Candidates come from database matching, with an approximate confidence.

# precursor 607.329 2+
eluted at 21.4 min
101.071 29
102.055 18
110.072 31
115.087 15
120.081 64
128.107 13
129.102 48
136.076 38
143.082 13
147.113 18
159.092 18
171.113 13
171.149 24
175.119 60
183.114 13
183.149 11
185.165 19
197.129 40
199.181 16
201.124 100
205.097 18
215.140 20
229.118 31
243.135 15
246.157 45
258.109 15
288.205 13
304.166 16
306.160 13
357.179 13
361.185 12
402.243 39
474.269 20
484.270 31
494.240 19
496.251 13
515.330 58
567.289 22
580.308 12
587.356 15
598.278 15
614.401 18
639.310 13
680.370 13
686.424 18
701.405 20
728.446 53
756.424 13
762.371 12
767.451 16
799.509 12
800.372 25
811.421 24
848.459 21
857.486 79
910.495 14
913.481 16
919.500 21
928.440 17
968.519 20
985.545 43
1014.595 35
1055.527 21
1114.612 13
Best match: DLQENVLNIR
How sure: 99%
Modifications: none; Calculated mass: 1212.6463 Da; Protein match: Chemotaxis protein CheA (VC_A1095, Q9KKK9); Neutral mass: 1212.643 Da
Interpreted peaks: 175.119 is y1; 288.205 is y2; 402.243 is y3; 515.330 is y4; 614.401 is y5; 728.446 is y6; 857.486 is y7; 985.545 is y8; 229.118 is b2; 357.179 is b3; 968.519 is y8-NH3; 484.270 is y8-H2O 2+; 201.124 is a2; 101.071 is Q immonium; 102.055 is E immonium

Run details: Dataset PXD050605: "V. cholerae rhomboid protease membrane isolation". Species of origin: Vibrio cholerae O1 biovar El Tor str. N16961. Recorded for this sample: strain: N16961; material: membrane fraction; fraction: gel band 10. Digestion of the proteins employed trypsin. Acquisition was done on Orbitrap Fusion Lumos.